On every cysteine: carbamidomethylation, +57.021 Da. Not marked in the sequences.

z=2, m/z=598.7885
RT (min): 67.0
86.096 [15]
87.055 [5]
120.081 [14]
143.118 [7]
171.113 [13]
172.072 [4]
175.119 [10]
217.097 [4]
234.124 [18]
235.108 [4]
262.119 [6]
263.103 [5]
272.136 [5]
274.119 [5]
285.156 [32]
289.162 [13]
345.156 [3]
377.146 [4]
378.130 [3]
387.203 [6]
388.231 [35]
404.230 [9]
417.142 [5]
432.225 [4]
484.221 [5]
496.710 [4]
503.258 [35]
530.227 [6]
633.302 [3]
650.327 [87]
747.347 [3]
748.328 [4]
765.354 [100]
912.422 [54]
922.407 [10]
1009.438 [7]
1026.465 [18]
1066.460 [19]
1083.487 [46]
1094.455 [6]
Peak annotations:
175.119 → y1
289.162 → y2
388.231 → y3
503.258 → y4
650.327 → y5
765.354 → y6
912.422 → y7
1026.465 → y8
1083.487 → y9
171.113 → b2
285.156 → b3
432.225 → b4
272.136 → y2-NH3
633.302 → y5-NH3
747.347 → y6-H2O
748.328 → y6-NH3
1009.438 → y8-NH3
1066.460 → y9-NH3
530.227 → b5-NH3
143.118 → a2
404.230 → a4
172.072 → internal GN
234.124 → internal NF-CO
235.108 → internal FD-CO
262.119 → internal NF
263.103 → internal FD
377.146 → internal NFD
378.130 → internal DFD
86.096 → immonium L/I
87.055 → immonium N
120.081 → immonium F
Best match: LGNFDFDVNR (confidence 99%)
PTMs: none
Mass error: +0.2 ppm
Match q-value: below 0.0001
Observed mass: 1195.562 Da

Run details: The sample comes from Lathyrus oleraceus. Digestion protease: trypsin. The mass spectrometer was Orbitrap Eclipse.